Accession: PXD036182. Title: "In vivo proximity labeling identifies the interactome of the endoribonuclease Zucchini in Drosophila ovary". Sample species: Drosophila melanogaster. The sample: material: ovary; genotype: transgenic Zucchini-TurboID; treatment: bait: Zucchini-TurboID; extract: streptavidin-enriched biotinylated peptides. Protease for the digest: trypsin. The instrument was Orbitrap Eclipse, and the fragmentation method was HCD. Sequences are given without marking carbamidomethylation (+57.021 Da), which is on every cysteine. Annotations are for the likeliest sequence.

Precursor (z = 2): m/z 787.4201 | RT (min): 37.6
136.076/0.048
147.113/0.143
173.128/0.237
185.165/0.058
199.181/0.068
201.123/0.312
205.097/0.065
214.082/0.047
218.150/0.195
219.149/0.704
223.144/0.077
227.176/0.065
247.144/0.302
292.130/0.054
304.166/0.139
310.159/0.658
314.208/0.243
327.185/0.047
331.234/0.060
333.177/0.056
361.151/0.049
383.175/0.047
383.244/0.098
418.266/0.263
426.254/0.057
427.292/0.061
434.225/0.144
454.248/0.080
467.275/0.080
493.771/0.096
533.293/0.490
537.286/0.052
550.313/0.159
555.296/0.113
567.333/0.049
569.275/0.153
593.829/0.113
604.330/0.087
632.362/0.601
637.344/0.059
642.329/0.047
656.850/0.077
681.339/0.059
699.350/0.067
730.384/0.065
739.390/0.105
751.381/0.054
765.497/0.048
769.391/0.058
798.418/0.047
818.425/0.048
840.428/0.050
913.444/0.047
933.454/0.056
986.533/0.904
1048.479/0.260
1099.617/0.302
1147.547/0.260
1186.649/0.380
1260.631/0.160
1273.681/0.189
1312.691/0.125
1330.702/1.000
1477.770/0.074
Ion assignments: y(1) at 147.11, a(2) at 173.13, b(2) at 201.12, b(3) at 314.21, y(3) at 333.18, b(4) at 427.29, y(4) at 434.23, y(5) at 533.29, y(6) at 604.33, y(8) at 818.43, y(9) at 933.45, y(10) at 1048.48, y(11) at 1147.55, y(12) at 1260.63
Best match: SLILVDDDVAVTGEK (firm, 99%)
Explained intensity: 23%
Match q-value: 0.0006
Protein's organism: Drosophila melanogaster
Neutral mass: 1572.826 Da
Order not fixed by the main ion series: S1-L2, D8-V9, G13-E14